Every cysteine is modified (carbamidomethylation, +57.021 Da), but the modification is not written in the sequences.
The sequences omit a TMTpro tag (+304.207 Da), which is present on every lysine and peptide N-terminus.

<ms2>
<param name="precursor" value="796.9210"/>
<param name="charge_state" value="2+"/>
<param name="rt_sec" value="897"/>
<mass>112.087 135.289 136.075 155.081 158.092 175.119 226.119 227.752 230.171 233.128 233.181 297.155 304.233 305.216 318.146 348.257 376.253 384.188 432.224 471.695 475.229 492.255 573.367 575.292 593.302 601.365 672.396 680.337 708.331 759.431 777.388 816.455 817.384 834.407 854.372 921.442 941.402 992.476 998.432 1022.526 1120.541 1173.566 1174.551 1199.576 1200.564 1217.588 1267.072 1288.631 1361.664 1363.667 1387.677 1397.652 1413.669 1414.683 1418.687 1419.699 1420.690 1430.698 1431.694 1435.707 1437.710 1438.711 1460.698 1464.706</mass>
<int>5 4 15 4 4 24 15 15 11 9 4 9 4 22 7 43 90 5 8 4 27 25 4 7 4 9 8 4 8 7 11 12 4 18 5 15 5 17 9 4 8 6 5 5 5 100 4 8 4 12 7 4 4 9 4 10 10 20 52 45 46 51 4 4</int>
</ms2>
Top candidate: APQASGPSTPGYR
Estimated probability: 99%
Chemical formula: C63[13C]7H110N18[15N]2O22 | Mass error: -0.3 ppm | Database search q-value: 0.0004 | Residues whose order the peaks leave open: P10-Y12
Labelled peaks: R-NH3 immonium = 112.087, Y immonium = 136.075, internal GP = 155.081, y1-NH3 = 158.092, y1 = 175.119, internal PQ = 226.119, internal PQA = 297.155, cleaved tag = 305.216, internal PGY = 318.146, a1 = 348.257, b1 = 376.253, internal PQAS = 384.188, y4-NH3 = 475.229, y4 = 492.255, a3 = 573.367, y5-H2O = 575.292, y5 = 593.302, b3 = 601.365, b4 = 672.396, y6 = 680.337, b5 = 759.431, y7 = 777.388, b6 = 816.455, y8-NH3 = 817.384, y8 = 834.407, y9 = 921.442, y10 = 992.476, y11 = 1120.541, y12-H2O = 1199.576, y12-NH3 = 1200.564, y12 = 1217.588

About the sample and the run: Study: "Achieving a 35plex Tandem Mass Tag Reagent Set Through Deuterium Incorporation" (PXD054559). The sample comes from Homo sapiens. Sample conditions: material: cells. Enzyme: trypsin. Fragmented by HCD.